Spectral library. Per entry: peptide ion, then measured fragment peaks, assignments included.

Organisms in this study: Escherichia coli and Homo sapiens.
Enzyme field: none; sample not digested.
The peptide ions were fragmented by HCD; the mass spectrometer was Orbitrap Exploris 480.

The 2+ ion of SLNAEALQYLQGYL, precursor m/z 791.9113
1253.64/54
1202.70/72
1166.61/61
1071.57/52
1037.54/58
990.50/65 b9
972.50/58
971.53/51
963.52/59
962.54/93
955.50/51
903.47/53
827.43/73 b8
774.43/58
682.36/51
586.28/67 b6
568.27/59 b6-H2O
462.24/56 y4-H2O
405.22/64 int(LQY)
315.17/54 b3
295.17/109 y2
249.16/57
242.15/106
240.13/61
229.12/84
228.13/61
227.10/123
226.12/58
221.09/82
215.14/62
212.10/52
211.14/65
201.12/179 b2
201.09/60
200.14/86
200.10/55
199.11/77
197.13/67
193.10/191
187.14/63
186.12/51
186.09/116
185.17/50
183.15/99
173.13/208 a2
171.11/64
169.13/70
169.10/63
167.02/388
159.09/153
159.08/58
157.13/55
153.00/61
143.12/67
136.08/1000 imm Y
135.05/59
134.99/295
132.10/88 y1
130.07/77
129.10/780
129.07/53
120.08/611
119.00/79
110.07/285
Probability: 99%